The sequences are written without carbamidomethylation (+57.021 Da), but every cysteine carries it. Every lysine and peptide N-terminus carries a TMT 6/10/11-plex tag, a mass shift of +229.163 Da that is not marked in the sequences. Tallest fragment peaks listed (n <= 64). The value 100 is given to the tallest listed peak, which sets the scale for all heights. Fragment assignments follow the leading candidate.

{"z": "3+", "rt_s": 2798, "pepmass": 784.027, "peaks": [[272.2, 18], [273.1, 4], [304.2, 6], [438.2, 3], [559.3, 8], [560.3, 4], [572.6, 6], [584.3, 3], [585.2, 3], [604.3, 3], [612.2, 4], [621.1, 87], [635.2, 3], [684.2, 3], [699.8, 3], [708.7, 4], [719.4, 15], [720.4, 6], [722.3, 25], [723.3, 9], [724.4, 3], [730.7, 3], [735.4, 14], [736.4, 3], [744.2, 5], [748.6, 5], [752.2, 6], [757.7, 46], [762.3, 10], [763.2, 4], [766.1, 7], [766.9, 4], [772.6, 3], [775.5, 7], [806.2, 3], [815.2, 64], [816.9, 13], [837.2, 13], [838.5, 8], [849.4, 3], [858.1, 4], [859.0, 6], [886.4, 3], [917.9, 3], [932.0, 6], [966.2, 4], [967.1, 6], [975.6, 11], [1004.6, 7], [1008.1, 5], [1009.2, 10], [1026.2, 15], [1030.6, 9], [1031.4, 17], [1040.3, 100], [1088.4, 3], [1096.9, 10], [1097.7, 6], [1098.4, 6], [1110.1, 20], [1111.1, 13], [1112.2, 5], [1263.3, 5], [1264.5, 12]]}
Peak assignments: y2 +PR 272.2 | y5 +FSE 635.2 | y6 +S 722.3 | y7 +D 837.2 | y18^2+ 1004.6 | b5 719.4 | b6^2+ +R 438.2 | b9^2+ +YSD 621.1 | b11^2+ +AS 699.8 | b12^2+ +D 757.7 | b13^2+ +D 815.2 | b15^2+ +SF 932.0 | b16^2+ +S 975.6 | b17^2+ +E 1040.3 | b18^2+ +P 1088.4 | b17-NH3^2+ or b17-H2O^2+ 1031.4 | b5 isotope 720.4 | y6 isotope 723.3
Hits:
1) LSSSDRYSDASDDSFSEPR (0.99)
Formula: C94[13C]4H149N26[15N]O40 | Calculated mass: 2349.0560 Da | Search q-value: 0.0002 | From protein: CTP synthase 2 (CTPS2, Q9NRF8) | Location: 561-579 | Order not shown by the fragments: S2-D5, Y7-D9, A10-S11

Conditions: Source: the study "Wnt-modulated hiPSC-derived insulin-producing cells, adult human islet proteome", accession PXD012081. Organism(s): Homo sapiens. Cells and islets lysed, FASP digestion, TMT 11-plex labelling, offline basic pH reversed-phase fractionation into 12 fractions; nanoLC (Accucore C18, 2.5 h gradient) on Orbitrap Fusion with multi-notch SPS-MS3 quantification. Sample conditions: run type: fraction series; material: hiPSC-derived pancreatic endocrine cells and adult pancreatic islets (mixed in TMT pool); extract: basic pH reversed-phase peptide fraction. Protein digestion was performed with trypsin. Tandem mass spectra were obtained on Orbitrap Fusion by means of CID fragmentation. The fragment scans are low resolution (about ±0.5 m/z).